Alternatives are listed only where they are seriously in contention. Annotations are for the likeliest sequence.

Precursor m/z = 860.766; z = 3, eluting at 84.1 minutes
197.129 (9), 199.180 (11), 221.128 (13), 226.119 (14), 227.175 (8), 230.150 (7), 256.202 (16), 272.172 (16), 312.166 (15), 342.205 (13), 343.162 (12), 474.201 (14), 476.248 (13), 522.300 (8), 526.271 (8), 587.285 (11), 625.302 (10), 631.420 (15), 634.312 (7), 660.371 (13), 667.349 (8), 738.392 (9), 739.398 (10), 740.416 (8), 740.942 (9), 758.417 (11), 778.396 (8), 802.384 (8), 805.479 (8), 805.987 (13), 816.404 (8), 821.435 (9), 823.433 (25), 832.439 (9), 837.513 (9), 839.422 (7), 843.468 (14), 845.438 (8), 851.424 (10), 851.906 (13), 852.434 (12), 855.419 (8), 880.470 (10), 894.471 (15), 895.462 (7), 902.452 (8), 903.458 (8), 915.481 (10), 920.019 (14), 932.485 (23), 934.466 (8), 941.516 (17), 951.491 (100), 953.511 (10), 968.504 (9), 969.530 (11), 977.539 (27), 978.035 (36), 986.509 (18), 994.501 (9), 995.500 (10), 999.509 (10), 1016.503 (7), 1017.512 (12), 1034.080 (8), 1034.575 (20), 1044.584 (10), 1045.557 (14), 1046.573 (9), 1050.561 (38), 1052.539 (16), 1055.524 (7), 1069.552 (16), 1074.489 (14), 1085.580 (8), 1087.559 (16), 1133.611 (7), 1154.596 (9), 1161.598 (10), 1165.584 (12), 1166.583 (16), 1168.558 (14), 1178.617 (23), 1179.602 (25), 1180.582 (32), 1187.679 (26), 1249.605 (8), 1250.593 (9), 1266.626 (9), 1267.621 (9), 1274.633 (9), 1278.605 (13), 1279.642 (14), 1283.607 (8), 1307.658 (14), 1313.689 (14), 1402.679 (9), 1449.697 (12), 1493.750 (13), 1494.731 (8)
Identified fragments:
221.128  a2
476.248  y8 2+
660.371  y5
802.384  b7
823.433  y6
894.471  y7
915.481  b8
934.466  y8-NH3
951.491  y8
968.504  b9-H2O
986.509  b9
1050.561  y9
1069.552  b10-H2O
1087.559  b10
1161.598  y10-NH3
1166.583  y20 2+
1178.617  y10
1307.658  y11
1402.679  b12
1493.750  y12
Potential peptides:
#1 FTPTHAFLATWEQVGAYEEVKR, 0.99
Modifications: none | Elemental formula: C120H174N30O34 | Intensity explained: 29% | Bond coverage: 12 of 21 | Observed mass: 2579.276 Da | Order not shown by the fragments: F1-T2, P3-F7, E18-R22

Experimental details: Species sampled: Homo sapiens. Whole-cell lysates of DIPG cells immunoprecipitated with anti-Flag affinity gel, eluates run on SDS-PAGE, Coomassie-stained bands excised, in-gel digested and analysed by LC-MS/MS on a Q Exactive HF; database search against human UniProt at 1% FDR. Sample details: material: anti-Flag immunoprecipitate from whole-cell lysate; extract: Flag affinity pull-down, SDS-PAGE gel bands. Cleaved with trypsin. Fragmentation was carried out by HCD, with Q Exactive HF as the instrument.